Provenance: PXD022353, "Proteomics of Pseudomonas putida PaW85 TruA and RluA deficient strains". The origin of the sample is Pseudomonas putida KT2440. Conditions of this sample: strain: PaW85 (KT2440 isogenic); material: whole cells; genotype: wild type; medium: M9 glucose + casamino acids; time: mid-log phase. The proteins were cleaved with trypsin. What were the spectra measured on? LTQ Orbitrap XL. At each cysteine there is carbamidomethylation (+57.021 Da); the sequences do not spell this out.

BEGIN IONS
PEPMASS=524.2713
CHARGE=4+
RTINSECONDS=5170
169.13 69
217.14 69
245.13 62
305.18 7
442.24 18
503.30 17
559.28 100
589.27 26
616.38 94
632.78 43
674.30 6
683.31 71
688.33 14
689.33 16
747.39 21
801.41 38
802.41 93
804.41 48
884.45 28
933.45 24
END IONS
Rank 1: GKVAFLITSDEEGPAHHGTK (99%)
PTMs: none | Share of listed intensity explained: 43% | Bond coverage: 10 of 19 | Protein match: Succinyl-diaminopimelate desuccinylase (dapE, Q88MP5) | Protein positions: 131-150 | Protein's organism: Pseudomonas putida | Precursor neutral mass: 2093.056 Da | Stretches of unproven order: G1-F5, D10-E11, P14-H16, G18-K20
Peaks accounted for: 305.18 y(3), 442.24 y(4), 503.30 b(5), 589.27 y(11)++, 616.38 b(6), 632.78 y(12)++, 674.30 y(13)-H2O++, 683.31 y(13)++, 747.39 y(7), 804.41 y(8), 933.45 y(9)